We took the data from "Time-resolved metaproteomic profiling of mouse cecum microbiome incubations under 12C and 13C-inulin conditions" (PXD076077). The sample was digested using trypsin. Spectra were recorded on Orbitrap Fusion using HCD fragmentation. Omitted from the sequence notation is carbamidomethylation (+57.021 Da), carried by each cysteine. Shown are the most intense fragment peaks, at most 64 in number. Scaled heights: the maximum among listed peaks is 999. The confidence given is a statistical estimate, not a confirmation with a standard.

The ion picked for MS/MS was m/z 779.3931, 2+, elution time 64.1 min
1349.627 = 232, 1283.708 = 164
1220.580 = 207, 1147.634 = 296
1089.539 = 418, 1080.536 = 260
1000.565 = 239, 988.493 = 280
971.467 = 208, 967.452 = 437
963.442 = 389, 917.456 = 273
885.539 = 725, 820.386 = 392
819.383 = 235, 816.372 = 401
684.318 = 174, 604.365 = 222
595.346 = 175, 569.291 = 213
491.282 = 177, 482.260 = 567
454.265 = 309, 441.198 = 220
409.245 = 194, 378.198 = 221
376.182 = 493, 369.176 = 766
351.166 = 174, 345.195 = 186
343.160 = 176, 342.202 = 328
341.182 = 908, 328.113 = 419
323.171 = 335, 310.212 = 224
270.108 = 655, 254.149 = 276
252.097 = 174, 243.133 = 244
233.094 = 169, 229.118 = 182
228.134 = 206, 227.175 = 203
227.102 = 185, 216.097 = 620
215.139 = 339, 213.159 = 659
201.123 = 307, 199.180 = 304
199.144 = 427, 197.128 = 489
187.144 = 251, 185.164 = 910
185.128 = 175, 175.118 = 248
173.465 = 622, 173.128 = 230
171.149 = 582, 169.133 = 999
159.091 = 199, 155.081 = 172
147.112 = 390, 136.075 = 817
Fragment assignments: y3 +KDN at 376.182, y7 at 816.372, y8 +F at 963.442, b3 +DGP at 270.108, b4 +V at 369.176, b5 +I at 482.260, b6 +I at 595.346, b3-H2O at 252.097, b4-H2O at 351.166, a4 at 341.182, a5 at 454.265
Likeliest peptide: DGPVIIFPDDLKDN [likely, 70%]; or DGPVIIFPDDIKDN [unlikely, 20%]
Leucine and isoleucine cannot be told apart here.